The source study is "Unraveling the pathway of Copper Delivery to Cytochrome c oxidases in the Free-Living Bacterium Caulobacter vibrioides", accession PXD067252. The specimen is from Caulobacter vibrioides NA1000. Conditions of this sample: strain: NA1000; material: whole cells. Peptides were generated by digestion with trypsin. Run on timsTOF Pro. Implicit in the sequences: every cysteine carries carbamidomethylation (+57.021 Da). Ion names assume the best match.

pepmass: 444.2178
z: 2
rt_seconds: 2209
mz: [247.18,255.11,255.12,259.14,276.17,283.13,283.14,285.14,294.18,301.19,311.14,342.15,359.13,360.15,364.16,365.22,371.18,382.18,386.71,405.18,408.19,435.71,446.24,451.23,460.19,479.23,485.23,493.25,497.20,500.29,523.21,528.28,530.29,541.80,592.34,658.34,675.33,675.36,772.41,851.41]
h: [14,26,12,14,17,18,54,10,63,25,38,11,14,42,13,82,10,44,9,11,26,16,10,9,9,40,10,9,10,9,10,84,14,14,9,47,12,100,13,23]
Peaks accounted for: 294.18 y2 +FK, 365.22 y3 +A, 528.28 y4 +Y, 675.36 y5 +F, 772.41 y6 +P, 386.71 y6++, 360.15 b3 +DPF, 523.21 b4 +Y, 276.17 y2-H2O, 342.15 b3-H2O, 435.71 parent-NH3++, 283.14 int. FY-CO, 311.14 int. FY, 382.18 int. FYA, 408.19 int. PFY, 479.23 int. PFYA
Leading candidate: DPFYAFK
Reliability: very strong
Not ruled out: n/a
Calculated monoisotopic mass: 886.4225 Da
Precursor mass error: -1.6 ppm
Intensity explained: 65%
Bonds covered: 5 of 6
Source protein: OAR protein (CCNA_00974, A0A0H3C6X0)
Location: 349-355
Species: Caulobacter vibrioides
Observed mass: 886.421 Da
Termini: one end was not made by the enzyme